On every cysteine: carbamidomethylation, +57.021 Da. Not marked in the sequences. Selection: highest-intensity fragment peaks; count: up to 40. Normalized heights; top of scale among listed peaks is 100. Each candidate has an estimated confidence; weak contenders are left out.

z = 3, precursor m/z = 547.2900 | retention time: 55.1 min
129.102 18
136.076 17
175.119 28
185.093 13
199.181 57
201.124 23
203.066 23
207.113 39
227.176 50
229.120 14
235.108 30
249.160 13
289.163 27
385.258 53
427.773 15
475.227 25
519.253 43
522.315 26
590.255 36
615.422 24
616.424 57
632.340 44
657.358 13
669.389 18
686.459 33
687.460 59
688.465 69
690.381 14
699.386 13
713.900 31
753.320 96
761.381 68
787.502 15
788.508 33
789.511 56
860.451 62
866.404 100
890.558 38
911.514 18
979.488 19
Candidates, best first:
  NEEEKVEIFHPLR, probability 0.90
Modified residues: none | Formula: C73H114N20O23 | Monoisotopic mass: 1638.8366 Da | Matched intensity: 11% | Bonds covered: 5 of 12 | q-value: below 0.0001 | From protein: Mitochondrial fission regulator 2 (MTFR2, Q6P444) | Residues: 100-112 | Residues the ladder does not order: N1-V6, E7-I8, P11-L12
Fragment assignments: [(175.119, "y1"), (385.258, "y3"), (522.315, "y4"), (669.389, "y5"), (690.381, "y11-NH3 2+"), (911.514, "y7")]
Apparently also in the isolation window: SFVELSGAER/2 at m/z 547.78, with b2 235.108, y5 519.253, y6 632.340, y7 761.381, y8 860.451

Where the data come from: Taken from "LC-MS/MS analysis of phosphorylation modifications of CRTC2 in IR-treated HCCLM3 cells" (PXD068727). Organism of origin: Homo sapiens. Conditions of this sample: strain: HCCLM3; material: cells; treatment: ionizing irradiation; extract: CRTC2 pull-down, tryptic digest. The proteins underwent trypsin digestion. Mass spectrometer: Orbitrap Eclipse. Fragmentation method: HCD.